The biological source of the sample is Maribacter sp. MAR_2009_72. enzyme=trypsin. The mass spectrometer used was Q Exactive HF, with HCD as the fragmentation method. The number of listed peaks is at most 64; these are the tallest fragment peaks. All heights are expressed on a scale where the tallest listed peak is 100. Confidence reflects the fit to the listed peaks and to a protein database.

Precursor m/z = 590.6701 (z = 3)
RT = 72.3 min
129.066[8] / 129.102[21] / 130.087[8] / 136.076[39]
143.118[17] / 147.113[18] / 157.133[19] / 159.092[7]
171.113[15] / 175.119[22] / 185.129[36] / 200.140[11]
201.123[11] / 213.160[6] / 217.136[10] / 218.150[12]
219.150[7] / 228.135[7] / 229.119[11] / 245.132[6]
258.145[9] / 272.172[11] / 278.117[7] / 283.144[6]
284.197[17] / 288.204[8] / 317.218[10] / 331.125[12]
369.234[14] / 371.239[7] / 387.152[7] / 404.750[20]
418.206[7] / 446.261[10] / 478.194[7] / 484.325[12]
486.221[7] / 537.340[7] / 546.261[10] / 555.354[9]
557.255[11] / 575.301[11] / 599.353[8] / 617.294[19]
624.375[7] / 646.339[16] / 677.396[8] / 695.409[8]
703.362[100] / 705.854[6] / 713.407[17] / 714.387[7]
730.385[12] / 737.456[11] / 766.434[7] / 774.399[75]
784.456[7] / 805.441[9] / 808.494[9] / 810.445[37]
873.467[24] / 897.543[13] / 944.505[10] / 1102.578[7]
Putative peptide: IAVLTGLSAAVAGAEEVAK
Estimated confidence: 99%
Modifications: none; Molecular formula: C78H136N20O26; Matched intensity: 58%; Bond coverage: 14 of 18; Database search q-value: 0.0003; Residues the ladder does not order: I1-A2, L4-G6, S8-A9
Interpreted peaks: 147.11 -> y1 | 218.15 -> y2 | 317.22 -> y3 | 446.26 -> y4 | 575.30 -> y5 | 646.34 -> y6 | 703.36 -> y7 | 774.40 -> y8 | 873.47 -> y9 | 944.51 -> y10 | 1102.58 -> y12 | 185.13 -> b2 | 284.20 -> b3 | 555.35 -> b6 | 897.54 -> b10 | 129.10 -> y1-H2O | 130.09 -> y1-NH3 | 200.14 -> y2-H2O | 201.12 -> y2-NH3 | 537.34 -> b6-H2O | 737.46 -> b8-H2O | 808.49 -> b9-H2O | 157.13 -> a2 | 129.07 -> internal AG | 143.12 -> internal AV-CO | 171.11 -> internal AV | 213.16 -> internal VL | 228.14 -> internal VAG | 229.12 -> internal EV | 387.15 -> internal GAEE
Likely interfering peptide: SGLFYYNLPNDLVPR [z=3] - 175.12 -> y1 | 258.15 -> b3 | 272.17 -> y2 | 371.24 -> y3 | 484.33 -> y4 | 599.35 -> y5 | 810.45 -> y7